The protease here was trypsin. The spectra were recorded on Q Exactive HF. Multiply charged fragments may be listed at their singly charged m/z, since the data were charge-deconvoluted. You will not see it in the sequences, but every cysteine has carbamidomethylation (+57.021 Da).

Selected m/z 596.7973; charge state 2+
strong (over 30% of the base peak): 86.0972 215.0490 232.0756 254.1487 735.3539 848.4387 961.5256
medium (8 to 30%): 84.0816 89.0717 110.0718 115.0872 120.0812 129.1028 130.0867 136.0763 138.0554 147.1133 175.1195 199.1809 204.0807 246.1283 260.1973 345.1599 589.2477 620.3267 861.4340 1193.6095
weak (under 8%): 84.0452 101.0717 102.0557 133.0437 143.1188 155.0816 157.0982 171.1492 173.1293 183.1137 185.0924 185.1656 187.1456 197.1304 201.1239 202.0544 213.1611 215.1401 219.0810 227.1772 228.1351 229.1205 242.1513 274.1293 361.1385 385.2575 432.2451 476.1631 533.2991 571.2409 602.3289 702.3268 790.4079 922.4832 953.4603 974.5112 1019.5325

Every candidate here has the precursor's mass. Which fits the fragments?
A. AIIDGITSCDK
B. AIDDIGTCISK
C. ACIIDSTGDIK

Final answer: C, ACIIDSTGDIK.

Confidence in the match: 99%
What each peak is: 84.0816: K-NH3 immonium, 86.0972: L/I immonium, 129.1028: y1-H2O, 130.0867: y1-NH3, 133.0437: C(cam) immonium, 147.1133: y1, 199.1809: int(II-CO), 201.1239: int(ID-CO), 204.0807: a2, 227.1772: int(II), 229.1205: int(ID), 232.0756: b2, 260.1973: y2, 345.1599: b3, 361.1385: int(DSTG), 432.2451: y4, 533.2991: y5, 620.3267: y6, 735.3539: y7, 848.4387: y8, 961.5256: y9